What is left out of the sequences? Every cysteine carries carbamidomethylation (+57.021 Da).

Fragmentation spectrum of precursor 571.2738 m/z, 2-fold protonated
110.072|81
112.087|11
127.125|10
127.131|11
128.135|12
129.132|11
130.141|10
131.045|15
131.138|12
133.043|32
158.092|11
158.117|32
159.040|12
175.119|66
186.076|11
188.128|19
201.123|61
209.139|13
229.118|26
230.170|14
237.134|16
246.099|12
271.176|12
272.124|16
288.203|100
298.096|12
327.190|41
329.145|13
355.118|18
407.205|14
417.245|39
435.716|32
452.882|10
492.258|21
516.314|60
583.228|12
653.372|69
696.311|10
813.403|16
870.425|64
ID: [Carbamyl]-DLGCHVELR
Estimated confidence: secure, 99%
PTMs: carbamylation on the N-terminus | Error: -1.4 ppm | Order not fixed by the main ion series: none
Interpreted peaks: H immonium (110.072), R-NH3 immonium (112.087), a1+ (131.045), C(cam) immonium (133.043), y1-NH3+ (158.092), b1+ (159.040), y1+ (175.119), int. VE-CO (201.123), int. HV-CO (209.139), int. VE (229.118), int. HV (237.134), y2-NH3+ (271.176), b2+ (272.124), y2+ (288.203), int. CH (298.096), y5++ (327.190), b3+ (329.145), int. GCH (355.118), y6++ (407.205), y3+ (417.245), y7++ (435.716), y8++ (492.258), y4+ (516.314), y5+ (653.372), y6+ (813.403), y7+ (870.425)

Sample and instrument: The sample originates from Homo sapiens. Sample details: strain: U1810; material: lung cancer cell line cells; time: 32 h after transfection; method: TMT-10plex, HiRIEF, Q Exactive. Proteolytic enzyme: trypsin. The method of fragmentation was HCD.